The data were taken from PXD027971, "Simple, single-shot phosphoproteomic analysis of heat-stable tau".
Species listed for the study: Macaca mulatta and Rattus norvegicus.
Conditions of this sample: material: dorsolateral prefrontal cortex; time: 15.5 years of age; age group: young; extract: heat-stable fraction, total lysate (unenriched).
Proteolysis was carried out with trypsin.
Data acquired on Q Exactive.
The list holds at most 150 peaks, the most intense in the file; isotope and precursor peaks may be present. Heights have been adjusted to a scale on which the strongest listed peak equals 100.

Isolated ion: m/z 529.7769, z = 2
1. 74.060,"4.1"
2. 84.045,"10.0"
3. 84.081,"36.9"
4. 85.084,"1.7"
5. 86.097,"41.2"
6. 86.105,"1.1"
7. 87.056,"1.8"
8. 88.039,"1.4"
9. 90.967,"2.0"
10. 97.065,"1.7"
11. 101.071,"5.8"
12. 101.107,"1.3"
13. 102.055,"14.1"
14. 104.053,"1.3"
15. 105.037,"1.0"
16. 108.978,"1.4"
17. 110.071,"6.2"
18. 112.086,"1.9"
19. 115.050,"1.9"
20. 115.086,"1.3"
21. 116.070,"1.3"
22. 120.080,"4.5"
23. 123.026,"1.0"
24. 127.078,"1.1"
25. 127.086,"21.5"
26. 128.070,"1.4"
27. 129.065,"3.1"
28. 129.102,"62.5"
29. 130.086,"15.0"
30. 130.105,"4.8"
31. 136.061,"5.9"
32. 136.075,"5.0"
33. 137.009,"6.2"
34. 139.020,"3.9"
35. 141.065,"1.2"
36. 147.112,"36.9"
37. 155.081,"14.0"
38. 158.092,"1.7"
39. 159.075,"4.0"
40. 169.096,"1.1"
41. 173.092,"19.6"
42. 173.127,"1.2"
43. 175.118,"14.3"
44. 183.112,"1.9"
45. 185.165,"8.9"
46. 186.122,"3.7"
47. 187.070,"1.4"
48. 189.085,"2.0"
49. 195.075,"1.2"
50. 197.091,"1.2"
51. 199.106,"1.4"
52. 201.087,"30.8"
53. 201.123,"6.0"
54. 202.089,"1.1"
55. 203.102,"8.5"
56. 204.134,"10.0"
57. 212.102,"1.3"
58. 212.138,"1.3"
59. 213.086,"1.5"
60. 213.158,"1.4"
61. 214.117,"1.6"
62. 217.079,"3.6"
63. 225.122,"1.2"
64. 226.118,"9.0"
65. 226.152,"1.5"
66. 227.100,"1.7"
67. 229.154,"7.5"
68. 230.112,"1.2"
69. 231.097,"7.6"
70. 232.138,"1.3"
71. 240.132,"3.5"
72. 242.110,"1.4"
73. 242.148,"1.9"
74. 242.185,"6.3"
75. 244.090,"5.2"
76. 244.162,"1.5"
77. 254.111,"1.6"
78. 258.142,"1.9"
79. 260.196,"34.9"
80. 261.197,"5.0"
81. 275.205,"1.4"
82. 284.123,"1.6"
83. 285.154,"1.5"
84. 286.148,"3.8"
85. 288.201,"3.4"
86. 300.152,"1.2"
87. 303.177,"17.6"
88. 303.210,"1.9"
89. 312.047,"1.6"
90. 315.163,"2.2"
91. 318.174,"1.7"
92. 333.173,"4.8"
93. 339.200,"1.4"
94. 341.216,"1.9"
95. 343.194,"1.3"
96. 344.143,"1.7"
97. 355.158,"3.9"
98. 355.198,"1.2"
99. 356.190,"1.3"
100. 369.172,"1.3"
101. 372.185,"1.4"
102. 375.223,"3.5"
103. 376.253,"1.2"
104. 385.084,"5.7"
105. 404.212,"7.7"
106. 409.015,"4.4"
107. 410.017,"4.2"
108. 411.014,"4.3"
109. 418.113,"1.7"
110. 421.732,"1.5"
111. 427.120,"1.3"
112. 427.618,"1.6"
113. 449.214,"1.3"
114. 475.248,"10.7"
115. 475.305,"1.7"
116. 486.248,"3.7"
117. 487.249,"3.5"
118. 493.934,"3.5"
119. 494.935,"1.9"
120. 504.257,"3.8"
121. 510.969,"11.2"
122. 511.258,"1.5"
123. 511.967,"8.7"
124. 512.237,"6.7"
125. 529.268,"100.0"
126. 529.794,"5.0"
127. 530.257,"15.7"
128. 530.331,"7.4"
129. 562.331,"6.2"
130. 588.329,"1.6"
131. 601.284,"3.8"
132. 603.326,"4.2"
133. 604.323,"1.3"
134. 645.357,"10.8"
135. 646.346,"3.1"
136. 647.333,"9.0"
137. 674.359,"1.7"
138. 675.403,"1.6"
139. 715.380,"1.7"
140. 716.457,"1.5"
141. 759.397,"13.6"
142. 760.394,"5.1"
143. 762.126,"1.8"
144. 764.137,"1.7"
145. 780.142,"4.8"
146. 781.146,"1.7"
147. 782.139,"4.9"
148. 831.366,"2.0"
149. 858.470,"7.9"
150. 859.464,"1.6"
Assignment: AEVNGLAAQ[Deamidated]GK
How sure: confident, 99%
Elemental formula: C44H75N13O17; Theoretical neutral mass: 1057.5404 Da; Neutral mass: 1057.539 Da
Fragment matches: y1 +K (147.112), y2 +G (204.134), y3 +Q[Deamidated] (333.173), y4 +A (404.212), y5 +A (475.248), y6 +L (588.329), y7 +G (645.357), y8 +N (759.397), y9 +V (858.470), b2 +AE (201.087), b3 +V (300.152), y1-H2O (129.102), y1-NH3 (130.086), y2-H2O (186.122), y3-H2O (315.163), a2 (173.092), internal-GLA (242.148), internal-NGL (285.154), internal-NGLA (356.190), immonium E-H2O (84.045), immonium K-NH3 (84.081), immonium L/I (86.097), immonium N (87.056), immonium K (101.107), immonium E (102.055), immonium K-NH3 M+1 (85.084), y1-H2O M+1 (130.105), b2 M+1 (202.089), y8 M+1 (760.394)